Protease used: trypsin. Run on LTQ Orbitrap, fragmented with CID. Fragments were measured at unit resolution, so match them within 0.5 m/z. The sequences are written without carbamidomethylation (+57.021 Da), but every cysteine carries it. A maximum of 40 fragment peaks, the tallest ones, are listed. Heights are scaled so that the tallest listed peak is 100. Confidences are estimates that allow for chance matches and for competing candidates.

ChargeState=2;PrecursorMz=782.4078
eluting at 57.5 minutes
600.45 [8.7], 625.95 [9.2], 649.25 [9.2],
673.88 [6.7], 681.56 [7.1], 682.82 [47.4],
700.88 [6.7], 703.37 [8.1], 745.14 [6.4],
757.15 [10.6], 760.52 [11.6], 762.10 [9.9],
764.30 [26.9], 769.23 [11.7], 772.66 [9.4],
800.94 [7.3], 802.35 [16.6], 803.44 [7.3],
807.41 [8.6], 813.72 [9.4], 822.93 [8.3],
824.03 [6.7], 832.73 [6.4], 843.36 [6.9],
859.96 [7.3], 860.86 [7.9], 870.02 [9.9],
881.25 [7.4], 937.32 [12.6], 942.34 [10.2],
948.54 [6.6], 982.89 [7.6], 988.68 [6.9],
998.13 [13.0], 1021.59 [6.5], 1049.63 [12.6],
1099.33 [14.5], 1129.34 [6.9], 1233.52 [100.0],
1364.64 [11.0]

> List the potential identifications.
AQMPDTLLQMLFR
Conf.: 99%

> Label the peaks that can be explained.
y11-18^2 673.88
y11^2 682.82
b7 757.15
y6 807.41
b9 998.13
y8 1021.59
b10 1129.34
y10 1233.52
y11 1364.64

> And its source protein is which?
Pyruvate carboxylase (C8U37_10548, A0A2T5IMW3), residues 598 to 610.

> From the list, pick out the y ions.
y6, y8, y10 and y11.